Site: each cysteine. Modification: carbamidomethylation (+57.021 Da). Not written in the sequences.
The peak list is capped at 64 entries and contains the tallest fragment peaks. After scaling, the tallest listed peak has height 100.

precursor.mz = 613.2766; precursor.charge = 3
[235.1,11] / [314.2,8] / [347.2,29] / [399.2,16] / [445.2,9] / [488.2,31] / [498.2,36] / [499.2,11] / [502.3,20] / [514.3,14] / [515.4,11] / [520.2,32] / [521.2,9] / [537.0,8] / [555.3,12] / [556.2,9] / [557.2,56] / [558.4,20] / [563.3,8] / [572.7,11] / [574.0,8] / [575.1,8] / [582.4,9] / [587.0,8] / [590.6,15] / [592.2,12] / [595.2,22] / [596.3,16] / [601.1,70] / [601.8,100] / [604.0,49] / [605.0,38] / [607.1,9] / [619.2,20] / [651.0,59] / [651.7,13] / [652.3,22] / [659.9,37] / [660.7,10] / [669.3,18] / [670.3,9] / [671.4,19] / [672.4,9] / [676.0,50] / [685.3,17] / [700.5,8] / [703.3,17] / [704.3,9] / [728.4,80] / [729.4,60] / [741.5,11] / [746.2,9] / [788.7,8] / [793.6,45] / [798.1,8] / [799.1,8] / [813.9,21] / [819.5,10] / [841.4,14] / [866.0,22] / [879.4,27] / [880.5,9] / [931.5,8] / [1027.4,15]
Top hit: SFEGVVGDSAGENTPESR [0.90]
PTMs: none
Theoretical neutral mass: 1836.8126 Da
Mass error: -2.5 ppm
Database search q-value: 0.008
Source protein: Rhodanese domain-containing protein (A0A8W8I9F3)
Position in protein: 204-221
Species: Magallana gigas
Precursor neutral mass: 1836.808 Da
Fragment annotation: 235.1 [b2], 445.2 [y8 2+], 488.2 [y4], 502.3 [b5-H2O], 520.2 [b5], 521.2 [b5 13C], 619.2 [b6], 659.9 [y13 2+], 676.0 [b14 2+], 685.3 [y6-H2O], 700.5 [y14-H2O 2+], 703.3 [y6], 704.3 [y6 13C], 788.7 [b16 2+], 931.5 [b10-H2O]

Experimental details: Derived from Magallana gigas. Sample conditions: material: gill mitochondria; extract: phosphoprotein-enriched mitochondrial proteins. The enzyme used for digestion was trypsin. Fragment tolerance: 0.5 m/z.